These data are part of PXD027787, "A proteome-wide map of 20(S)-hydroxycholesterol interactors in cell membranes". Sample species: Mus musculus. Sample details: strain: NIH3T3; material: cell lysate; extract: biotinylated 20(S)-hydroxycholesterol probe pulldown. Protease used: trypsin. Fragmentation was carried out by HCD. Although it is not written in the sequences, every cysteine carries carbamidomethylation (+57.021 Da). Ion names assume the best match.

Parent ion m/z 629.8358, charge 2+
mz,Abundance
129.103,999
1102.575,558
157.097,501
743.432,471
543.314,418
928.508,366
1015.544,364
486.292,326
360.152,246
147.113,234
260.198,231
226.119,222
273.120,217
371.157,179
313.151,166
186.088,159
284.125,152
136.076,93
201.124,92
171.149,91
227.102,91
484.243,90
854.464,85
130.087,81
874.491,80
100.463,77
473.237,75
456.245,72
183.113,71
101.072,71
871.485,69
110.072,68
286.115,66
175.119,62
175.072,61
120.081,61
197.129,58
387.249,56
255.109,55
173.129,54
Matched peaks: 129.103 -> a_1; 1102.575 -> y_11; 157.097 -> b_1; 743.432 -> y_7; 543.314 -> y_5; 928.508 -> y_9; 1015.544 -> y_10; 486.292 -> y_4; 360.152 -> SSGQ internal; 147.113 -> y_1; 260.198 -> y_2; 226.119 -> b_2-18; 273.120 -> SGQ internal; 371.157 -> SGPE internal; 313.151 -> b_3-18; 186.088 -> GQ internal; 284.125 -> GPE internal; 201.124 -> IS internal; 227.102 -> PE internal; 854.464 -> y_8-17; 130.087 -> y_1-17; 456.245 -> y_9-17^2; 183.113 -> IS-18 internal; 101.072 -> imm Q; 871.485 -> y_8; 175.072 -> SS internal; 255.109 -> SGQ-18 internal; 173.129 -> IS-28 internal
Assignment: (+43.01)-LSSGQISGPEIK (confidence 85%)
Precursor error: +0.4 ppm
Matched intensity: 88%
Bond coverage: 9 of 11
Taxon: Mus musculus
Residues the ladder does not order: I6-S7, P9-E10